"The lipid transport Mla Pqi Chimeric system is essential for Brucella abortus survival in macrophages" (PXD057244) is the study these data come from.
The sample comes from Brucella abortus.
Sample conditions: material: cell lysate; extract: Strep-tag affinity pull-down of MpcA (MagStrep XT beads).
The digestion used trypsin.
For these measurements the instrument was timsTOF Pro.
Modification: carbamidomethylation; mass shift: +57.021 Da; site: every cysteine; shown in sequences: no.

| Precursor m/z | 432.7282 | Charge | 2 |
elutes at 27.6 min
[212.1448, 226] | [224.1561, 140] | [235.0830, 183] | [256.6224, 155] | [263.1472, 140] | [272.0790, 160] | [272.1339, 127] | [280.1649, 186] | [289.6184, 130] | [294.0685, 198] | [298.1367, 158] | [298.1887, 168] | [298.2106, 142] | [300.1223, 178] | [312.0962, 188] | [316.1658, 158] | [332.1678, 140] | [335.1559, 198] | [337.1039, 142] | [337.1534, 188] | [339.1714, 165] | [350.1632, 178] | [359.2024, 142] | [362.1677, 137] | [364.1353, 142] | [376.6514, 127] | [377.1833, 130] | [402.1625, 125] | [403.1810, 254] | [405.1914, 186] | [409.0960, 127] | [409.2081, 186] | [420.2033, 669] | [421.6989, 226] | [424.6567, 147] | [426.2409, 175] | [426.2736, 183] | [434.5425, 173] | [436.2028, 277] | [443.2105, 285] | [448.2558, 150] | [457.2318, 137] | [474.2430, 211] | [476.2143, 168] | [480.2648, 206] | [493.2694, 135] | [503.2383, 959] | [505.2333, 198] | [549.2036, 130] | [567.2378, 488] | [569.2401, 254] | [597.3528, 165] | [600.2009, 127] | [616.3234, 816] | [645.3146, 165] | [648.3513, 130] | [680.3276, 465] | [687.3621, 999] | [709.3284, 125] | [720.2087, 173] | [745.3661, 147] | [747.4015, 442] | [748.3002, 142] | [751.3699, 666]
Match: LAIM[+15.9949]MGGR
Conf.: 0.80
Alternatives: LAIMM[+15.9949]GGR (prob. 0.20)
Fragment matches (best match): y4+ 420.2033 | y5+ 567.2378 | y6+ 680.3276 | y7+ 751.3699 | b3+ 298.2106 | y3-NH3+ 272.1339 | y4-NH3+ 403.1810 | y5-CH4SO+ 503.2383 | y6-CH4SO+ 616.3234 | y7-CH4SO+ 687.3621